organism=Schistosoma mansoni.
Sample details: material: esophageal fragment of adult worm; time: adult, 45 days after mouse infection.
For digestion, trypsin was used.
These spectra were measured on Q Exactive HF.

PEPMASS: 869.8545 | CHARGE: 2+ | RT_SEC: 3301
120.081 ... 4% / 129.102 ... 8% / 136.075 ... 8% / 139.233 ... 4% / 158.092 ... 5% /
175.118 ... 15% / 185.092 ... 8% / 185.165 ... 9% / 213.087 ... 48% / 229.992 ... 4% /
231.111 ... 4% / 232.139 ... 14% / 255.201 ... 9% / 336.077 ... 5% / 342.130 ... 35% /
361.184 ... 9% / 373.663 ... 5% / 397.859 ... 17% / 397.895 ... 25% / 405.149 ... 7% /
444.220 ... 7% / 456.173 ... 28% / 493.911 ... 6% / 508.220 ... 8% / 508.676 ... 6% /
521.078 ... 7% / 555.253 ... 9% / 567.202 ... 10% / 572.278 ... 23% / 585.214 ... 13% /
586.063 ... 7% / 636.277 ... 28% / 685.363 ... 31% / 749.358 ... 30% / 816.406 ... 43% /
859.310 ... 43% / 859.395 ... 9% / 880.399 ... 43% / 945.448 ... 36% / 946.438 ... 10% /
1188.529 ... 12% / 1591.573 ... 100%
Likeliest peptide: [Gln->pyro-Glu]-QYPDENEMIQM[Oxidation]EGR
Assignment confidence: 99%
Modifications: cyclisation to pyroglutamate on the N-terminus and oxidation on M11
Elemental formula: C71H107N19O28S2
Theoretical neutral mass: 1737.6974 Da
Share of listed intensity explained: 57%
Bond coverage: 7 of 13
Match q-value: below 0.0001
Species: Schistosoma mansoni
Observed mass: 1737.694 Da
Stretches of unproven order: Q1-E7
Ions assigned:
175.118: y1
232.139: y2
361.184: y3
508.220: y4
636.277: y5
749.358: y6
880.399: y7
859.310: b7
158.092: y1-NH3
444.220: y4-CH4SO
572.278: y5-CH4SO
685.363: y6-CH4SO
816.406: y7-CH4SO
945.448: y8-CH4SO
1188.529: y10-CH4SO
342.130: internal-PDE
456.173: internal-PDEN
585.214: internal-PDENE
136.075: imm Y